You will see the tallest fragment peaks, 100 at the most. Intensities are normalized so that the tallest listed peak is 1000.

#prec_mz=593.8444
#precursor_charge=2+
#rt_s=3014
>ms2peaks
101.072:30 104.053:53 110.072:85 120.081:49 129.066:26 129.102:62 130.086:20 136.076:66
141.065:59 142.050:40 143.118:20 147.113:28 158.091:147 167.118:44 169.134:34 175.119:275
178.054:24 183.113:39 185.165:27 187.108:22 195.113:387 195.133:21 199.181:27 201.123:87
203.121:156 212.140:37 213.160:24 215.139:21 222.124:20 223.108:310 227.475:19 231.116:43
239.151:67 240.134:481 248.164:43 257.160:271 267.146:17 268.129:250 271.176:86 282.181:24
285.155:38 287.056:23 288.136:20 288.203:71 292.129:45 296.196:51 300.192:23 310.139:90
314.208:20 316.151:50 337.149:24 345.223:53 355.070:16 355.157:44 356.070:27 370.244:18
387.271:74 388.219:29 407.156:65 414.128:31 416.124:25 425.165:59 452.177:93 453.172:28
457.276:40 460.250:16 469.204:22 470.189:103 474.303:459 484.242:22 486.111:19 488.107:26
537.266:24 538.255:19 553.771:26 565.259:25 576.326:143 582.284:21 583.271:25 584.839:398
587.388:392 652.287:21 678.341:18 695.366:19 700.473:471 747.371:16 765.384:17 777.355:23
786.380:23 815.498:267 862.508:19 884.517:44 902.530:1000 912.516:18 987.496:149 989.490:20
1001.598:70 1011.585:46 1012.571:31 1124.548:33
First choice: [Carbamidomethyl]-QVSDLISVLR - favoured, 65%
Precursor neutral mass: 1185.674 Da
Peak annotations: y1 (175.119); y2 (288.203); y3 (387.271); y4 (474.303); y5 (587.388); y6 (700.473); y7 (815.498); y8 (902.530); y9 (1001.598); b2 (285.155); b9 (1012.571); y2-NH3 (271.176); y3-NH3 (370.244); y4-NH3 (457.276); y8-H2O (884.517); b2-H2O (267.146); b2-NH3 (268.129); b3-NH3 (355.157); b4-H2O (469.204); b4-NH3 (470.189); b5-H2O (582.284); b5-NH3 (583.271); b6-H2O (695.366); a1 (158.091); a2 (257.160); prec-H2O 2+ (584.839); internal IS-H2O (183.113); internal VL-CO (185.165); internal VS (187.108); internal IS (201.123); internal VL (213.160); internal ISV-H2O (282.181); internal LIS-H2O (296.196); internal ISV (300.192); internal LIS (314.208); internal SDL (316.151); imm(Q) (101.072)

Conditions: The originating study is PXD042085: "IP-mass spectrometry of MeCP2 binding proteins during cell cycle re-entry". Sample species: Mus musculus. Conditions of this sample: strain: NIH3T3; material: cells; time: 9 hours. The peptides come from proteins digested with trypsin. Spectra from Q Exactive.